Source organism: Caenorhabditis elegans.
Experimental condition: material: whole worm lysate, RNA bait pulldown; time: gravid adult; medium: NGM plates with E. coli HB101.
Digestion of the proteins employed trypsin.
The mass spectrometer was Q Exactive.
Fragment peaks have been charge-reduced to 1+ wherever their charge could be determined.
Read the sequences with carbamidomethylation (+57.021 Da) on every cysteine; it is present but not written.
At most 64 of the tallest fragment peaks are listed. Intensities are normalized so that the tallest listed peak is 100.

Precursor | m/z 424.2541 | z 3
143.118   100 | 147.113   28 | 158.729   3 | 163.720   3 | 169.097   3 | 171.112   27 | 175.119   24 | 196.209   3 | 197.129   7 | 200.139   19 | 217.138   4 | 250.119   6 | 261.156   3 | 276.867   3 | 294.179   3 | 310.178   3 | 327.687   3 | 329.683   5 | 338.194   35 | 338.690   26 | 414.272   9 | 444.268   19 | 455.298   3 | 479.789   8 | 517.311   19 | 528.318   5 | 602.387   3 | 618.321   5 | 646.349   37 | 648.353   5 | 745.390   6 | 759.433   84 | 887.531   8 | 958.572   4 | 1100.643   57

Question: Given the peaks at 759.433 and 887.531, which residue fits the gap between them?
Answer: The gap equals 128.098 and corresponds to lysine (K), which has a residue mass of 128.095.

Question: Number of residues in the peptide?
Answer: Residues: 13.

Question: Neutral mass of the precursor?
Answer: It is 1269.740 Da, since (m/z − 1.00728) × 3 gives that value.

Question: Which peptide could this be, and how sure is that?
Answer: AVAAAKLESALAR (very strong)

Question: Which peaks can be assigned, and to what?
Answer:
175.119	y(1)
517.311	y(5)
646.349	y(6)
759.433	y(7)
887.531	y(8)
444.268	y(8)(2+)
958.572	y(9)
479.789	y(9)(2+)
1100.643	y(11)
171.112	b(2)
143.118	a(2)
200.139	int. AK

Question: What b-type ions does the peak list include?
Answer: b2.

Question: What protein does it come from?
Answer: Methylcrotonoyl-CoA carboxylase subunit alpha, mitochondrial (mccc-1, O45430), residues 413 to 425.

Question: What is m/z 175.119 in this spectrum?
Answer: It is y(1) at m/z 175.119: the last residue (R), charge 1+.

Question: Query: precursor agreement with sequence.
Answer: The theoretical value, m/z 424.2541, yields a relative error of 0.0 ppm.